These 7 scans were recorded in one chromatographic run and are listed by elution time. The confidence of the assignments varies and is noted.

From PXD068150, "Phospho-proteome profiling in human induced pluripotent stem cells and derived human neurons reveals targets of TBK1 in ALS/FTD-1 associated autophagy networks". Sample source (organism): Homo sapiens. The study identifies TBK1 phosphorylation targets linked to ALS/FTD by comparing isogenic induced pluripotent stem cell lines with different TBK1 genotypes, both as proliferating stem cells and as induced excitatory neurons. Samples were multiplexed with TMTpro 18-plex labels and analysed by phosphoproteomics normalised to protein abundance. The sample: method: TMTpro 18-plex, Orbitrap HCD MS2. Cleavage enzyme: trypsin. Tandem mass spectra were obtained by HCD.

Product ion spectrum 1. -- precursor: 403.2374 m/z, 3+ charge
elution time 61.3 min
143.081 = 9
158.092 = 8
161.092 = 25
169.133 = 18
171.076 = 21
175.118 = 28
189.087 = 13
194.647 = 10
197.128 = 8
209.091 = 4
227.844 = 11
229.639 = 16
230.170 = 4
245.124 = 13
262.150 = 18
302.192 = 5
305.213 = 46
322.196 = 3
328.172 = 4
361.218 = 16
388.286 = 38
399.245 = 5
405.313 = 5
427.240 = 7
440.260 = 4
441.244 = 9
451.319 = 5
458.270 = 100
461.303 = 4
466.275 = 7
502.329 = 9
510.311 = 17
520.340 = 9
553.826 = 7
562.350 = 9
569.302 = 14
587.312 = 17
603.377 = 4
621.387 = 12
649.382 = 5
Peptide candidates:
1. TSK(+304.21)EPVSR, probability 99%
Protein: AP-2 complex subunit alpha-1 (AP2A1, O95782) | Precursor neutral mass: 1206.690 Da
Annotated peaks: 175.118 y1 +R; 262.150 y2 +S; 361.218 y3 +V; 458.270 y4 +P; 229.639 y4 2+; 587.312 y5 +E; 510.311 y6 2+ +K(+304.21); 553.826 y7 2+ +S; 189.087 b2 +TS; 621.387 b3 +K(+304.21); 158.092 y1-NH3; 245.124 y2-NH3; 440.260 y4-H2O; 441.244 y4-NH3; 569.302 y5-H2O; 171.076 b2-H2O; 603.377 b3-H2O; 302.192 b3-H2O 2+; 161.092 a2; 169.133 int(PV-CO); 197.128 int(PV); 502.329 int(SK(+304.21)-H2O); 520.340 int(SK(+304.21)); 562.350 int(K(+304.21)E); 649.382 int(SK(+304.21)E); 305.213 cleaved tag

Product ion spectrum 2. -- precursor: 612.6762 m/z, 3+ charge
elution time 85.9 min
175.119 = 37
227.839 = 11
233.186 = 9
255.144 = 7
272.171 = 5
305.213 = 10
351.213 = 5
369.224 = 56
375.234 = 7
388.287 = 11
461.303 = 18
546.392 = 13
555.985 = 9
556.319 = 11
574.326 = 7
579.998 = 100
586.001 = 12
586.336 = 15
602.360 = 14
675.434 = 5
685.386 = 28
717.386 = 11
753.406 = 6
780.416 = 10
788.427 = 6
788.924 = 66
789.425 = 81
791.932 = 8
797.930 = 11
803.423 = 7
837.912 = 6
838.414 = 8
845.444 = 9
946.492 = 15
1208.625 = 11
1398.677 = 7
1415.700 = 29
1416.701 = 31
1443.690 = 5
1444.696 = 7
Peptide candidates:
1. LK(+304.21)ESQTQDNITVR, probability 99%
Protein: Regulator of nonsense transcripts 1 (UPF1, Q92900) | Precursor neutral mass: 1835.007 Da
Annotated peaks: 175.119 y1 +R; 375.234 y3 +TV; 602.360 y5 +NI; 717.386 y6 +D; 845.444 y7 +Q; 946.492 y8 +T; 546.392 b2 +LK(+304.21); 675.434 b3 +E; 305.213 cleaved tag

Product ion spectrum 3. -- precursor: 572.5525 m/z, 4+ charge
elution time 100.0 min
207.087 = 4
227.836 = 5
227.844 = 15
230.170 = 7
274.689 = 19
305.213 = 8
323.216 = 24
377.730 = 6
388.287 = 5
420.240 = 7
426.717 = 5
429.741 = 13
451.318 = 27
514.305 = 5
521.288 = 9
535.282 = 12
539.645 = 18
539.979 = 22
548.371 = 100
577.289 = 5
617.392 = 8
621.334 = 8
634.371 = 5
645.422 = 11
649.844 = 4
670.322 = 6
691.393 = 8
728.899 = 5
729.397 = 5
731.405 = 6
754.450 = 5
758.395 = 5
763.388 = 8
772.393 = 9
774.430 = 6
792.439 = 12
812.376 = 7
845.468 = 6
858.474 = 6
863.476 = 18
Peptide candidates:
1. (+304.21)-SRSPGS(+79.97)PVGEGTGSPPK(+304.21) isolated at M+2, probability 50%
2. (+304.21)-SRS(+79.97)PGSPVGEGTGSPPK(+304.21) isolated at M+2, probability 15%
Same sequence; the site is what is uncertain.
Precursor neutral mass: 2286.181 Da (M+2 peak)
Annotated peaks (best match): 451.318 y1 +K(+304.21); 548.371 y2 +P; 274.689 y2 2+; 645.422 y3 +P; 323.216 y3 2+; 858.474 b6-H3PO4; 429.741 b6-H3PO4 2+; 305.213 cleaved tag

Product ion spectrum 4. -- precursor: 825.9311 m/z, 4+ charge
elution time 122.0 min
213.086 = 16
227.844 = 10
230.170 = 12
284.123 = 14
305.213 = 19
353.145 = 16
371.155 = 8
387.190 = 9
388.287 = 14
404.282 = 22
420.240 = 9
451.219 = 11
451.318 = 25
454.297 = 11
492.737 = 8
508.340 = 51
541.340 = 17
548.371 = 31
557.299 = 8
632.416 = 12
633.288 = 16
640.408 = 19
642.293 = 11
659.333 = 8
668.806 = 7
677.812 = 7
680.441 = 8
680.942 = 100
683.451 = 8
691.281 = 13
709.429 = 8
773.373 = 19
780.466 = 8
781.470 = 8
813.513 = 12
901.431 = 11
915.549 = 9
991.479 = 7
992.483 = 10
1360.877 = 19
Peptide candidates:
1. (+304.21)-DHTDQT(+79.97)SETAPDASVPPSVK(+304.21)PK(+304.21) isolated at M+1, probability 60%
2. (+304.21)-DHTDQTS(+79.97)ETAPDASVPPSVK(+304.21)PK(+304.21) isolated at M+1, probability 20%
3. (+304.21)-DHTDQTSET(+79.97)APDASVPPSVK(+304.21)PK(+304.21) isolated at M+1, probability 10%
Same sequence; the site is what is uncertain.
Protein: (E3-independent) E2 ubiquitin-conjugating enzyme (UBE2O, Q9C0C9) | Precursor neutral mass: 3299.695 Da (M+1 peak)
Annotated peaks (best match): 451.318 y1 +K(+304.21); 548.371 y2 +P; 632.416 y6 2+; 1360.877 y7 +P; 680.942 y7 2+; 454.297 y7 3+; 915.549 y12 2+; 420.240 b1 +(+304.21)-D; 557.299 b2 +H; 773.373 b4 +TD; 387.190 b4 2+; 901.431 b5 +Q; 451.219 b5 2+; 492.737 b6-H3PO4 2+; 691.281 b9-H2O 2+; 213.086 int(PD); 284.123 int(APD); 371.155 int(PDAS); 813.513 int(PPSVK(+304.21)); 305.213 cleaved tag

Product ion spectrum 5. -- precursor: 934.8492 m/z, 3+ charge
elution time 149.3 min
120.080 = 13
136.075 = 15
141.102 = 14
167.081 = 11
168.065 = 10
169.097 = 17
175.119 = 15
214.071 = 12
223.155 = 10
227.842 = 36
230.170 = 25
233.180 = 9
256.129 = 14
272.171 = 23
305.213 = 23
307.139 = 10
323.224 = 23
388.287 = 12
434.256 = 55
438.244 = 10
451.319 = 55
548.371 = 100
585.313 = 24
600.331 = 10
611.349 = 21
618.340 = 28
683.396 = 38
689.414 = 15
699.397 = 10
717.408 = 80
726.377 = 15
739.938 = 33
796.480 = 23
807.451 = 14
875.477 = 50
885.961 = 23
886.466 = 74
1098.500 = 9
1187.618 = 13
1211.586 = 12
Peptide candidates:
1. (+304.21)-K(+304.21)LEEEQIILEDQN(+0.98)C(+57.02)K(+304.21), probability 98%
Protein: Myosin-9 (MYH9, P35579) | Precursor neutral mass: 2801.526 Da
Annotated peaks: 451.319 y1 +K(+304.21); 611.349 y2 +C(+57.02); 726.377 y3 +N(+0.98); 1098.500 y6 +EDQ; 1211.586 y7 +L; 683.396 b6 2+; 739.938 b7 2+ +I; 796.480 b8 2+ +I; 305.213 cleaved tag

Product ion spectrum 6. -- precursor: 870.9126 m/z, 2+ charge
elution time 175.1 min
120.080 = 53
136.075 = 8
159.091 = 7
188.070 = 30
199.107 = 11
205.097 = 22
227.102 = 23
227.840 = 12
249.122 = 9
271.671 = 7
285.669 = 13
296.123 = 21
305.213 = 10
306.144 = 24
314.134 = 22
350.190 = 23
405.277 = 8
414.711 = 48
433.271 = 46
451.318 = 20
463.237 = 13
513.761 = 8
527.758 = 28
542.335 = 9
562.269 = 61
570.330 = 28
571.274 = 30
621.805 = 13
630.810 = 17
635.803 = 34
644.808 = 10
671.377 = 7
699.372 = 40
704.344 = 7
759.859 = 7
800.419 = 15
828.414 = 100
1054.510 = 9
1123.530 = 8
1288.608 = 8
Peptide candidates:
1. (+304.21)-QHEEPESFFTW, probability 99%
Precursor neutral mass: 1739.811 Da
Annotated peaks: 205.097 y1 +W; 306.144 y2 +T; 433.271 b1 +(+304.21)-Q; 570.330 b2 +H; 699.372 b3 +E; 828.414 b4 +E; 463.237 b5 2+ +P; 1054.510 b6 +E; 527.758 b6 2+; 571.274 b7 2+ +S; 1288.608 b8 +F; 644.808 b8 2+; 1123.530 b7-H2O; 562.269 b7-H2O 2+; 635.803 b8-H2O 2+; 759.859 b10-H2O 2+; 405.277 a1; 542.335 a2; 671.377 a3; 800.419 a4; 199.107 int(EP-CO); 227.102 int(EP); 249.122 int(FT); 296.123 int(PES-H2O); 314.134 int(PES); 120.080 F immonium; 159.091 W immonium; 305.213 cleaved tag

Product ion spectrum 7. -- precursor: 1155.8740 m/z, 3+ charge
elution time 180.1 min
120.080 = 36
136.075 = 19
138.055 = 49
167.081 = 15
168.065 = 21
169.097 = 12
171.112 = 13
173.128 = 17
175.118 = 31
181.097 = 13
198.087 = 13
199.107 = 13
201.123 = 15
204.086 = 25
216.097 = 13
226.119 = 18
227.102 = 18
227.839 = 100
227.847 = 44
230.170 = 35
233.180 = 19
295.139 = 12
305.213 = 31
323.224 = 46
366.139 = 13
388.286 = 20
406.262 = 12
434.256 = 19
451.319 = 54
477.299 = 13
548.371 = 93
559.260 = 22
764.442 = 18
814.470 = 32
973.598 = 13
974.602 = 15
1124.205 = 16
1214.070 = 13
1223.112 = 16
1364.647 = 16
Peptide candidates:
1. (+304.21)-TASISSS(+79.97)PSEGTPTVGSYGC(+57.02)T(+79.97)PQSLPK(+304.21) isolated at M+1, probability 10%
2. (+304.21)-TASISS(+79.97)S(+79.97)PSEGTPTVGSYGC(+57.02)TPQSLPK(+304.21) isolated at M+1, probability 10%
3. (+304.21)-TASISSS(+79.97)PSEGT(+79.97)PTVGSYGC(+57.02)TPQSLPK(+304.21) isolated at M+1, probability 10%
Same sequence; the site is what is uncertain.
Precursor neutral mass: 3464.600 Da (M+1 peak)
Annotated peaks (best match): 451.319 y1 +K(+304.21); 548.371 y2 +P; 973.598 y6; 406.262 b1 +(+304.21)-T; 477.299 b2 +A; 764.442 b5 +SIS; 136.075 Y immonium; 305.213 cleaved tag; 974.602 y6 isotope